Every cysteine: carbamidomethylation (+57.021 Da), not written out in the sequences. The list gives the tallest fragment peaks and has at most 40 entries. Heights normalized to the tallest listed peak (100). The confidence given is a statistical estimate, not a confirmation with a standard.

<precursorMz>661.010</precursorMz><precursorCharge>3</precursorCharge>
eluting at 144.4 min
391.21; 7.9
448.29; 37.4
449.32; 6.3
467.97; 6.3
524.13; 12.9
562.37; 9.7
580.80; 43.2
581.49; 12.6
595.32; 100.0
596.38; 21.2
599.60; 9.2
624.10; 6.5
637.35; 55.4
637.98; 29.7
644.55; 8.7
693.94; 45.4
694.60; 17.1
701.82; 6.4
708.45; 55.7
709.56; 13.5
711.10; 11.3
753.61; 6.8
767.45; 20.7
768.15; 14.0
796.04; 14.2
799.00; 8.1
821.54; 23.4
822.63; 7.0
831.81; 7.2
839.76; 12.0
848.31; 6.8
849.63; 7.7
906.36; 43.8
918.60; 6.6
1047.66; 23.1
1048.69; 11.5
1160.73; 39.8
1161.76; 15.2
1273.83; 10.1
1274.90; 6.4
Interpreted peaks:
mz,ion
595.32,y5
708.45,y6
637.35,b11²⁺
693.94,b12²⁺
906.36,y15²⁺
580.80,b10²⁺
1160.73,b10
448.29,y4
821.54,y7
1047.66,b9
596.38,y5 M+1
767.45,b13²⁺
1161.76,b10 M+1
796.04,b14²⁺
709.56,y6 M+1
1048.69,b9 M+1
1273.83,b11
562.37,b5
391.21,y3
822.63,y7 M+1
918.60,b8
1274.90,b11 M+1
449.32,y4 M+1
467.97,y8²⁺
Possible identities:
1. AVEDFKDLEIILFGDEK, confident, 99%
Mods: none | Molecular formula: C91H141N19O30 | Monoisotopic mass: 1980.0092 Da | Intensity explained: 78% | Bond coverage: 9 of 16 | Organism: Staphylococcus aureus | Measured neutral mass: 1980.008 Da | Order not fixed by the main ion series: A1-V2, E3-F5, K6-L8, D15-K17

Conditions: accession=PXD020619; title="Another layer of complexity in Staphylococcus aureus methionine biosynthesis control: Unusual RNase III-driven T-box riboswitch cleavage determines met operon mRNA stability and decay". Sampled organism(s): Staphylococcus aureus subsp. aureus str. Newman. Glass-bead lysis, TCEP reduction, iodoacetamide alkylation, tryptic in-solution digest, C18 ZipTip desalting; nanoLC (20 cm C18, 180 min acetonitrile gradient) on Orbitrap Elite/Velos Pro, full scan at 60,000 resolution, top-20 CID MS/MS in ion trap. Recorded for this sample: strain: Newman; material: cells; medium: chemically defined medium without methionine; treatment: methionine addition after methionine deprivation; dose: 10 mM methionine; time: 60 min after methionine addition; method: Orbitrap Elite, label-free. Proteolysis: trypsin. Fragmentation method: CID. MS2 resolution: low (0.5 m/z tolerance).